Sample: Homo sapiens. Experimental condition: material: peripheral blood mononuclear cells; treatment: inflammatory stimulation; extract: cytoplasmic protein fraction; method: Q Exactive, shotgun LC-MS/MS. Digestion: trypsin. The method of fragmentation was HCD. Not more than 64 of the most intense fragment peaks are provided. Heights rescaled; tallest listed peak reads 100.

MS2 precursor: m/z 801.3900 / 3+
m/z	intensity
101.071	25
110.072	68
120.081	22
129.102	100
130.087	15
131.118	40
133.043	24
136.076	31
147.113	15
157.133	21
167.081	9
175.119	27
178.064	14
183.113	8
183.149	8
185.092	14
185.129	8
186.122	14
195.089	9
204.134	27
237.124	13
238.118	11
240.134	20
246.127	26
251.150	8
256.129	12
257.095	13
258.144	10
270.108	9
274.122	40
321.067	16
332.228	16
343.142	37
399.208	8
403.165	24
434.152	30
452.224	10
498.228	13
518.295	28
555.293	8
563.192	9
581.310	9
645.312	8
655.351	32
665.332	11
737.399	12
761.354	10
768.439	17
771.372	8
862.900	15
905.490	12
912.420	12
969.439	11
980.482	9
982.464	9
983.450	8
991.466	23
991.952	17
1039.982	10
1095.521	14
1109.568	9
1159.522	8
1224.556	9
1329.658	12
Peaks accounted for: 147.113: y1 +K; 204.134: y2 +G; 332.228: y3 +K; 518.295: y5 +GE; 655.351: y6 +H; 768.439: y7 +L; 905.490: y8 +H; 1109.568: y10 +GF; 555.293: y10^2; 1329.658: y12 +GY; 665.332: y12^2; 771.372: y14^2 +PN[+0.9840]; 274.122: b2 +LC[+57.0215]; 434.152: b3 +C[+57.0215]; 129.102: y1-H2O; 130.087: y1-NH3; 186.122: y2-H2O; 246.127: a2; 270.108: int. GPN[+0.9840]; 403.165: int. C[+57.0215]LE; 452.224: int. HGEK; 563.192: int. C[+57.0215]C[+57.0215]LE; 110.072: immonium H; 120.081: immonium F; 133.043: immonium C(cam); 136.076: immonium Y
Candidates, best first:
#1 LC[+57.0215]C[+57.0215]LEKGPN[+0.9840]GYGFHLHGEKGK [toss-up]
#2 LC[+57.0215]C[+57.0215]LEKGPNGYGFHLHGEKGK selected as M+1 [long shot]
Either deamidation, or the instrument picked a heavier isotope.
Protein match: Na(+)/H(+) exchange regulatory cofactor NHE-RF1 (NHERF1, O14745)
Taxon: Homo sapiens
Neutral mass: 2401.148 Da